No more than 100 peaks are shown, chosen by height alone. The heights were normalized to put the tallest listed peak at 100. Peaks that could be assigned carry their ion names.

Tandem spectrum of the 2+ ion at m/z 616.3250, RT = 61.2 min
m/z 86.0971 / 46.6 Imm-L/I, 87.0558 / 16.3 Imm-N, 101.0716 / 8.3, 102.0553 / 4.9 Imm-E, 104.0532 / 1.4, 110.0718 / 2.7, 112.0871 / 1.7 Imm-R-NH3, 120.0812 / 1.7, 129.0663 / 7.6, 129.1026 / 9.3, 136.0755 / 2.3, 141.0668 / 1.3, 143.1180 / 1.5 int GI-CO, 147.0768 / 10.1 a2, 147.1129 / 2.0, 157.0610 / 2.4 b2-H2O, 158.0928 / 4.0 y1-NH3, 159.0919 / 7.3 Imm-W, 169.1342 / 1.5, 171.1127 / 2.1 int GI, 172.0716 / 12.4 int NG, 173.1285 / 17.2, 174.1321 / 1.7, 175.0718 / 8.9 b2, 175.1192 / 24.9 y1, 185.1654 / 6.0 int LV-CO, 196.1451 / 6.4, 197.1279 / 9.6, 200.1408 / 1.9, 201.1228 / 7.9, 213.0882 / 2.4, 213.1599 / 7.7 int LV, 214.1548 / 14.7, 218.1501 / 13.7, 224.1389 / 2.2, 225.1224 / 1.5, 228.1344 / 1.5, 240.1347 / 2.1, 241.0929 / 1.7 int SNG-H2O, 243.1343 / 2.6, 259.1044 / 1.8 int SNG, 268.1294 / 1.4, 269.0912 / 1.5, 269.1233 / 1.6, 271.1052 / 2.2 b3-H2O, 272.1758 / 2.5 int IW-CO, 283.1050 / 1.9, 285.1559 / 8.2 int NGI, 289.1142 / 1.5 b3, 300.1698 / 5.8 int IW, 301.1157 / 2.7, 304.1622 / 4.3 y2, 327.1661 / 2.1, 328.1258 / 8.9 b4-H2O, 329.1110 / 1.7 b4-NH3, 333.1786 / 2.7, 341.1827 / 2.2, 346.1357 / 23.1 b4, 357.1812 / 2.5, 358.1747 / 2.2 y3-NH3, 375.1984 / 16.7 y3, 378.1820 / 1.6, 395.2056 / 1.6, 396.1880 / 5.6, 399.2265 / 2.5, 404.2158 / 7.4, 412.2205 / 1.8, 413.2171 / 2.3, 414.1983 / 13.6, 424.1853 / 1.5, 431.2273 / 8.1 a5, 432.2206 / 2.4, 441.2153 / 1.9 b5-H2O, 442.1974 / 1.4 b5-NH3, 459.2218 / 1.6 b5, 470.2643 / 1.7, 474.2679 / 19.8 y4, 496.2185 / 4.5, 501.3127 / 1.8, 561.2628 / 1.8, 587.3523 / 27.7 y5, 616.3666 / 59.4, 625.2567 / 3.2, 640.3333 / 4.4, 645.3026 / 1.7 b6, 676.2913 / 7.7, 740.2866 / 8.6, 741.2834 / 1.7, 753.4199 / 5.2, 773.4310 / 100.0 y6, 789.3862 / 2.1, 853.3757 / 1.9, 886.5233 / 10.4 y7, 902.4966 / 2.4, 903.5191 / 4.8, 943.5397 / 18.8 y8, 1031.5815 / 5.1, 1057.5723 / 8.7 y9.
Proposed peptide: SSNGIWLVAER
Probability: 0.99
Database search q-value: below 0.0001
Measured neutral mass: 1230.635 Da
Residues whose order the peaks leave open: none

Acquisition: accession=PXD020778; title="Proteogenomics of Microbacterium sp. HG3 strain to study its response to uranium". Taxon: Microbacterium sp. The sample: strain: HG3. Protein cleavage by trypsin. Mass spectrometer used: Q Exactive HF.